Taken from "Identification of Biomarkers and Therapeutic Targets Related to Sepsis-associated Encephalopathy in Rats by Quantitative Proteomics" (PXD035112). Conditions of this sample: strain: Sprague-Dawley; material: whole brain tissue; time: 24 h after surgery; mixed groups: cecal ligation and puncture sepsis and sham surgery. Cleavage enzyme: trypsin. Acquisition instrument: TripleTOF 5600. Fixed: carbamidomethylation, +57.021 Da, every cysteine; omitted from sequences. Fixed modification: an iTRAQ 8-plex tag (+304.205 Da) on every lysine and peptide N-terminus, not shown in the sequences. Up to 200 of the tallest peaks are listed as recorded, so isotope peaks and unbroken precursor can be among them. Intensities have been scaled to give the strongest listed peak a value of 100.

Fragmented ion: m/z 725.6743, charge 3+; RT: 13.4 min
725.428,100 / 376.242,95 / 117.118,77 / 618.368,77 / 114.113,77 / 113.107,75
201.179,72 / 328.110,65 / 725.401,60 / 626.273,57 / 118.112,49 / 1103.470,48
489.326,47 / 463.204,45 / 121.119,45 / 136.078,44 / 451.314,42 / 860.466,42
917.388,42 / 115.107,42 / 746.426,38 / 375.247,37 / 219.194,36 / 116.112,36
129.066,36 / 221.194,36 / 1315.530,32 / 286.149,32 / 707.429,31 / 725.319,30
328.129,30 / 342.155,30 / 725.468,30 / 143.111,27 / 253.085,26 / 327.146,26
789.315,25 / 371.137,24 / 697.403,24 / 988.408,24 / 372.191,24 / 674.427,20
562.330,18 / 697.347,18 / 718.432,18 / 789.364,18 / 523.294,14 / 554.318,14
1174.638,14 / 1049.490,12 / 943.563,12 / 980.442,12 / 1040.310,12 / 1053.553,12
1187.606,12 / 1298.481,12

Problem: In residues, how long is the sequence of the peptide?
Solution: Residue count: 15.

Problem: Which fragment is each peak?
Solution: {"463.204": "y3 +CQR", "626.273": "y4 +Y", "789.315": "y5 +Y", "917.388": "y6 +Q", "988.408": "y7 +A", "1103.470": "y8 +D", "1315.530": "y10 +PD", "376.242": "b1 +A", "489.326": "b2 +L", "618.368": "b3 +E", "746.426": "b4 +Q", "860.466": "b5 +N", "1187.606": "b8 +PDD", "286.149": "y2-NH3", "1298.481": "y10-NH3", "718.432": "a4", "328.110": "PDD internal", "136.078": "Imm-Y", "113.107": "tag reporter", "114.113": "tag reporter", "115.107": "tag reporter", "116.112": "tag reporter", "117.118": "tag reporter", "118.112": "tag reporter", "121.119": "tag reporter"}

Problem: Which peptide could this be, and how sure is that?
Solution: ALEQNPDDAQYYCQR
P(correct): 99%
Next best: n/a

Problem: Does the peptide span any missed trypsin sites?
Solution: None.

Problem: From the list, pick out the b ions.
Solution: b1, b2, b3, b4, b5 and b8.

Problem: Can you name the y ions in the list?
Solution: y3, y4, y5, y6, y7, y8 and y10.